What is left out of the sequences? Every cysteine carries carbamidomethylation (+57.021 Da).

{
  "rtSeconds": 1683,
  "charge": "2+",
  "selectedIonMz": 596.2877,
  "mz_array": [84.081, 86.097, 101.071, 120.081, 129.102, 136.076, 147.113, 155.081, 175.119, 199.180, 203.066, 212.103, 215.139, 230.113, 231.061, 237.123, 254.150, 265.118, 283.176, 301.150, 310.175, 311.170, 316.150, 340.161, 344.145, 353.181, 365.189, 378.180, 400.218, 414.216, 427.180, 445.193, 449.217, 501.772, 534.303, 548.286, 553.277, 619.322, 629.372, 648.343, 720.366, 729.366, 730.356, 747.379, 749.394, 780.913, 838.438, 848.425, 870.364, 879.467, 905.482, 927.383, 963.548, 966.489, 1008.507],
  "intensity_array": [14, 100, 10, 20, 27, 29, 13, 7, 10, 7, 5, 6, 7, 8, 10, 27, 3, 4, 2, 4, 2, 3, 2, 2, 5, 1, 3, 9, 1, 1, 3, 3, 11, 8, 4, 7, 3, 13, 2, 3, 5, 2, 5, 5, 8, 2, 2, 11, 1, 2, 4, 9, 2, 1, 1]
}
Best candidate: DDITQAVACAK
Estimated probability: 99%
Elemental formula: C48H82N14O19S
Precursor mass error: +0.6 ppm
Bond coverage: 8 of 10
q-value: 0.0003
Observed mass: 1190.561 Da
Fragment ions: 84.08 -> immonium K-NH3, 86.10 -> immonium L/I, 101.07 -> immonium Q, 129.10 -> y1-H2O, 147.11 -> y1, 203.07 -> a2, 212.10 -> int TQ-H2O, 215.14 -> int IT, 230.11 -> int TQ, 231.06 -> b2, 301.15 -> int TQA, 316.15 -> a3, 344.15 -> b3, 378.18 -> y3, 400.22 -> int TQAV, 427.18 -> b4-H2O, 445.19 -> b4, 449.22 -> y4, 548.29 -> y5, 619.32 -> y6, 730.36 -> y7-NH3, 747.38 -> y7, 848.43 -> y8

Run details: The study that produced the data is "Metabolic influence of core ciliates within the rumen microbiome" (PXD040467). Origin (species): Bos taurus. Digestion enzyme: trypsin. The measurements were made on Q Exactive HF.